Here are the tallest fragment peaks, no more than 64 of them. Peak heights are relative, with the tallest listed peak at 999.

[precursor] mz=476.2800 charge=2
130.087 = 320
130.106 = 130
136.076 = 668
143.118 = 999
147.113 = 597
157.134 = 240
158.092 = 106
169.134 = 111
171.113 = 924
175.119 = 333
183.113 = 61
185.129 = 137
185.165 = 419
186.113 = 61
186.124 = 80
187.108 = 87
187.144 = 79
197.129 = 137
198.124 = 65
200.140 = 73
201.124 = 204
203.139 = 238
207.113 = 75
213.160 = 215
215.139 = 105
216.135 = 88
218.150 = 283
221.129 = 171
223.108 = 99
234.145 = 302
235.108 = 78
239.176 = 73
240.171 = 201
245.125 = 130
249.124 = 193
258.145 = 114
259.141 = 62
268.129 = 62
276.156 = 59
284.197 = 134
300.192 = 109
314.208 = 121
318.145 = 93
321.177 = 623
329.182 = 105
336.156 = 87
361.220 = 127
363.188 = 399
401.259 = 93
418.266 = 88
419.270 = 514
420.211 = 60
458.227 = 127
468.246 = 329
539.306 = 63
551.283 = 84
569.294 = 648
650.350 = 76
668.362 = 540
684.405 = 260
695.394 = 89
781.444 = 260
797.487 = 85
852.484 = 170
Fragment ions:
y1-NH3	130.087
a2	143.118
y1	147.113
int AI-CO	157.134
b2	171.113
int VT-H2O	183.113
int AI	185.129
int IV-CO	185.165
int VT	201.124
int FS-CO	207.113
int IV	213.160
y2-H2O	216.135
int TF-CO	221.129
y2	234.145
int FS	235.108
int TF	249.124
b3	284.197
int IVT	314.208
int TFS-H2O	318.145
y3	321.177
int TFS	336.156
y4	468.246
y5-H2O	551.283
y5	569.294
y6-H2O	650.350
y6	668.362
y7	781.444
y8	852.484
Interpretation: VAIVTFSSK
Estimated confidence: 99%
Molecular formula: C44H74N10O13; Monoisotopic mass: 950.5437 Da; Mass error: +1.9 ppm; Matched intensity: 60%; Backbone bonds with an ion: 8 of 8; Protein match: Sushi, von Willebrand factor type A, EGF and pentraxin domain-containing protein 1 (SVEP1, F6Z058)

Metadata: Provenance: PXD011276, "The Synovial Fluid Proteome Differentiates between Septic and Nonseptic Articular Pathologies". Taxonomy: Equus caballus. Sample details: material: synovial fluid; health: osteoarthritis; extract: ProteoMiner low-abundance protein enrichment, on-bead tryptic digest. The sample was digested using trypsin. Note that the instrument was Q Exactive.